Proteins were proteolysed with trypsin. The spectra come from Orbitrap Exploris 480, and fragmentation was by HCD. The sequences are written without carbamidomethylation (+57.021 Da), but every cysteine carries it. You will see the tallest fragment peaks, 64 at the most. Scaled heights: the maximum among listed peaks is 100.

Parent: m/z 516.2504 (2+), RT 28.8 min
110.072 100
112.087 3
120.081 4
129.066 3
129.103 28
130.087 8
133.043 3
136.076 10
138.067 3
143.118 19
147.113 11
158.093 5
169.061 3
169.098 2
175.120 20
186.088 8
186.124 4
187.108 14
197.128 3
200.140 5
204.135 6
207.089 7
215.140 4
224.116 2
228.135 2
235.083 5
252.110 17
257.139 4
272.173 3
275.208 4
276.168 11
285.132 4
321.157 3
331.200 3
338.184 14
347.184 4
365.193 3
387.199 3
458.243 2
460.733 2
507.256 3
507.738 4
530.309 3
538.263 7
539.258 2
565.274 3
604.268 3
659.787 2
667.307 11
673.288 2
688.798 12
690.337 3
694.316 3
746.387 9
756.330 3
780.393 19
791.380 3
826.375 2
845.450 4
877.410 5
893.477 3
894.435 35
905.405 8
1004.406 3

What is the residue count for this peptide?
8 residues in total.

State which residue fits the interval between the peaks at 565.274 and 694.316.
The residue mass of glutamate (E) is 129.043, which matches the gap of 129.042.

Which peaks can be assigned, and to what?
175.120: y(1); 338.184: y(2); 538.263: y(4); 667.307: y(5); 780.393: y(6); 894.435: y(7); 252.110: b(2); 365.193: b(3); 565.274: b(5); 694.316: b(6); 158.093: y(1)-NH3; 321.157: y(2)-NH3; 877.410: y(7)-NH3; 235.083: b(2)-NH3; 347.184: b(3)-H2O; 224.116: a(2); 507.738: p-NH3++; 200.140: int(NI-CO); 228.135: int(NI); 110.072: imm H; 112.087: imm R-NH3; 136.076: imm Y

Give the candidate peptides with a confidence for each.
#1 HNIEAEYR: 0.99

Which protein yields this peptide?
Thymidylate kinase (A0A8R1WEE8), residues 31 to 38.

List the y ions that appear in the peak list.
y1, y2, y4, y5, y6 and y7.